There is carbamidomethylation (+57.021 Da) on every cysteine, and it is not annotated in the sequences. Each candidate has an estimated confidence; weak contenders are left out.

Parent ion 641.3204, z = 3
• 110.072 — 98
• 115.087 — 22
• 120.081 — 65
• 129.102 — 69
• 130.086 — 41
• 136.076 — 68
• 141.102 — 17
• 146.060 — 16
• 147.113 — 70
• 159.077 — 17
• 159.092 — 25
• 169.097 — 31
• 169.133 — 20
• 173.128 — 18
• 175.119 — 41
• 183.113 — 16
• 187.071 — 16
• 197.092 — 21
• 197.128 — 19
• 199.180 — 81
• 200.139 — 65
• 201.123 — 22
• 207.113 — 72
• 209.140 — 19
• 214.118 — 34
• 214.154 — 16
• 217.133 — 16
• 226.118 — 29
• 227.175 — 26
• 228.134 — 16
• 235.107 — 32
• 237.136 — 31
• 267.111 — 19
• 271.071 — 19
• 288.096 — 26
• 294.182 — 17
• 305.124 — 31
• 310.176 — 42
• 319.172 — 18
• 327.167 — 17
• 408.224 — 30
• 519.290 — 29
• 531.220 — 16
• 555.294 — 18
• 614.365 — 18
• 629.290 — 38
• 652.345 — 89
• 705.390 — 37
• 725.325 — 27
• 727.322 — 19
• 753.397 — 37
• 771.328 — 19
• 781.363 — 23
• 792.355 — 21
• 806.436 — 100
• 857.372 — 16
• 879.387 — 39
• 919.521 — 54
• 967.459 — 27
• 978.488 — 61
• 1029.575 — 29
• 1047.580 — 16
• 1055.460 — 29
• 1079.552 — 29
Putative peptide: VNTYEHVTPQTPFGGFK
Conf.: 99%
Chemical formula: C89H128N22O26
Monoisotopic mass: 1920.9370 Da
Explained intensity: 33%
Bonds covered: 8 of 16
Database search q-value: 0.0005
Measured neutral mass: 1920.939 Da
Cleavage: one end was not made by the enzyme
Fragment matches: y1 = 147.113; y2 = 294.182; y4 = 408.224; y5 = 555.294; y6 = 652.345; y7 = 753.397; y10 = 1079.552; b2 = 214.118; y1-H2O = 129.102; y1-NH3 = 130.086; b2-NH3 = 197.092; int TPQ = 327.167; int TYEH = 531.220; imm(H) = 110.072; imm(F) = 120.081; imm(Y) = 136.076

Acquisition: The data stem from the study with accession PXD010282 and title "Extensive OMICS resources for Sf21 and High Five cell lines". Species listed for the study: Spodoptera frugiperda and Trichoplusia ni. Sample details: strain: Sf21; material: cells; extract: tryptic peptides, high pH reversed-phase prefractionated; method: MaxQuant Andromeda peak list, HCD FTMS. Peptides were produced with trypsin as the protease. These are deconvoluted peaks, so an ion of higher charge, the precursor included, can appear at its 1+ m/z.